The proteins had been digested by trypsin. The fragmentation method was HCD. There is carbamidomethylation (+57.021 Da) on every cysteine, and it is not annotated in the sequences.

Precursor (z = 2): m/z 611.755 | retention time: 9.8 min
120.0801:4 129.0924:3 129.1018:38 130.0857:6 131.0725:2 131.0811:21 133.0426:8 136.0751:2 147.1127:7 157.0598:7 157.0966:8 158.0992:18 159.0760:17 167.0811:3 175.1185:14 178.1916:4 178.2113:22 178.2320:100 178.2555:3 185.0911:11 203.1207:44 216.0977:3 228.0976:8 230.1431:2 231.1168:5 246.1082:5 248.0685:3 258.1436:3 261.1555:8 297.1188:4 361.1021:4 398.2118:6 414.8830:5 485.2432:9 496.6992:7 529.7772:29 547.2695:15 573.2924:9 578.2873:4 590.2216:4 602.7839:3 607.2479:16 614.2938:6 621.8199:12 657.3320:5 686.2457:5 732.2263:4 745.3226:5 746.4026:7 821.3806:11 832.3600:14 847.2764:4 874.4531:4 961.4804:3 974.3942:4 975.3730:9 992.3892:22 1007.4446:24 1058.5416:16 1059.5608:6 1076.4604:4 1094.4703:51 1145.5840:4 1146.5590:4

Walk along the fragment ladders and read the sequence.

At charge 2+, a precursor m/z of 611.755 gives a neutral mass of 1221.495 Da.

y series, read from the C-terminus, starting from water plus a proton (19.018):
y1 147.1127: +128.0949 = K
y2 261.1555: +114.0428 = N
y3 398.2118: +137.0563 = H
y4 485.2432: +87.0314 = S
y5 614.2938: +129.0506 = E
y6 745.3226: +131.0288 = M
y7 832.3600: +87.0374 = S
y8 992.3892: +160.0292 = C(+57.02)
From: last y ion; to: whole peptide (MH+); difference: 230.11 = a mass that would fit M + V

Putting the steps together: <gap 230.11>CSMESHNK. This is not a full sequence.

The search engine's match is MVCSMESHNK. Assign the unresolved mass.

230.11 Da is MV, whose residues add up to 230.109.
Total: 1221.494 Da calculated, 1221.495 Da from the precursor.

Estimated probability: 99%
Fragment ions: 147.11 = y1; 261.16 = y2; 398.21 = y3; 485.24 = y4; 614.29 = y5; 745.32 = y6; 832.36 = y7; 992.39 = y8; 496.70 = y8^2; 231.12 = b2; 129.10 = y1-H2O; 130.09 = y1-NH3; 974.39 = y8-H2O; 975.37 = y8-NH3; 203.12 = a2; 133.04 = C(cam) immonium